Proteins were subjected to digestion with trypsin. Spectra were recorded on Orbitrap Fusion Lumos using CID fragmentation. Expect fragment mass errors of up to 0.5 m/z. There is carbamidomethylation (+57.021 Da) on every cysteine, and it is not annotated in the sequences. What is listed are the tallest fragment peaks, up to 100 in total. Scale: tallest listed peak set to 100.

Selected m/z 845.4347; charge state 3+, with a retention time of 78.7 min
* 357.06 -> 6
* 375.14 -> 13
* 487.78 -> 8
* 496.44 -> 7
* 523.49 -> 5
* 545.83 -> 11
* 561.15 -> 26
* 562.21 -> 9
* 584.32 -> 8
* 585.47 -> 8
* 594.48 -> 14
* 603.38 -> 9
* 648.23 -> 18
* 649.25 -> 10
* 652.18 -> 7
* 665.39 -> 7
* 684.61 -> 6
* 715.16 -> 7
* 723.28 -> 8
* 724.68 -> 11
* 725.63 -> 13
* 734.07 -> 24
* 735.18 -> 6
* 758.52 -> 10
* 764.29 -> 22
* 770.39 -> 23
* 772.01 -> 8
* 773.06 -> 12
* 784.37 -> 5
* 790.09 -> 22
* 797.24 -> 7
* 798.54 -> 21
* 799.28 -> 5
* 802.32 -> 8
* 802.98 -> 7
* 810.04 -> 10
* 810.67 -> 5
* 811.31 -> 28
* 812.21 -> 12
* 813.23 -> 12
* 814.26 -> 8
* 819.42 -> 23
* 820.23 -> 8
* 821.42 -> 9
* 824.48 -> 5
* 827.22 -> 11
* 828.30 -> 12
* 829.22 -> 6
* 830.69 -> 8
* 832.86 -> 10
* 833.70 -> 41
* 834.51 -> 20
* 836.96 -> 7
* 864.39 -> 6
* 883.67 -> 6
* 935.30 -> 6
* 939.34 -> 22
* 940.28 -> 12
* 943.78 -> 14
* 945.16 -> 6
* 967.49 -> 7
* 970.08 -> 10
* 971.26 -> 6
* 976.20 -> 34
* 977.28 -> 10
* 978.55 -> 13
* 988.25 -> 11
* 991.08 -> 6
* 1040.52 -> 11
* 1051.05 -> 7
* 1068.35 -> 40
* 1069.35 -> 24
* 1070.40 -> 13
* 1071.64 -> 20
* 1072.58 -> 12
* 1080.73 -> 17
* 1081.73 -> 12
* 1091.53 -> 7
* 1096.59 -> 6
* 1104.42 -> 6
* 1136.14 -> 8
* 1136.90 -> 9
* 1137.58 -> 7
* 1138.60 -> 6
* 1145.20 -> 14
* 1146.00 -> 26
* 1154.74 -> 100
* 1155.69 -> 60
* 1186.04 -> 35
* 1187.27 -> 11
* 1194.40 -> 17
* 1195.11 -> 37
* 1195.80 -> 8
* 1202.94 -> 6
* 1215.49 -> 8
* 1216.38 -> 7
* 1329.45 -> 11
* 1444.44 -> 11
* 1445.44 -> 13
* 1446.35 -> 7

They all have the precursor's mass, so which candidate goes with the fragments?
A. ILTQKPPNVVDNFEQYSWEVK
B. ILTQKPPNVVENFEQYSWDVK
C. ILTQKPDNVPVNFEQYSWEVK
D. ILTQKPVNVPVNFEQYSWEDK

Which one? A, ILTQKPPNVVDNFEQYSWEVK.

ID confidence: almost certain
Peak assignments: 357.06: y3-H2O, 375.14: y3, 545.83: b10++, 561.15: y4, 562.21: y4 isotope, 584.32: b5, 594.48: b11-H2O++, 603.38: b11++, 648.23: y5, 649.25: y5 isotope, 665.39: y10++, 734.07: b13++, 798.54: b14++, 811.31: y6, 812.21: y6 isotope, 864.39: a8, 939.34: y7, 940.28: y7 isotope, 943.78: b16++, 976.20: y16++, 978.55: b17-H2O++, 1068.35: y8, 1069.35: y8 isotope, 1071.64: b18-H2O++, 1080.73: b18++, 1136.14: b19-H2O++, 1145.20: b19++, 1154.74: y19++, 1186.04: b20-NH3++ or b20-H2O++, 1194.40: b20++, 1215.49: y9, 1216.38: y9 isotope, 1329.45: y10, 1444.44: y11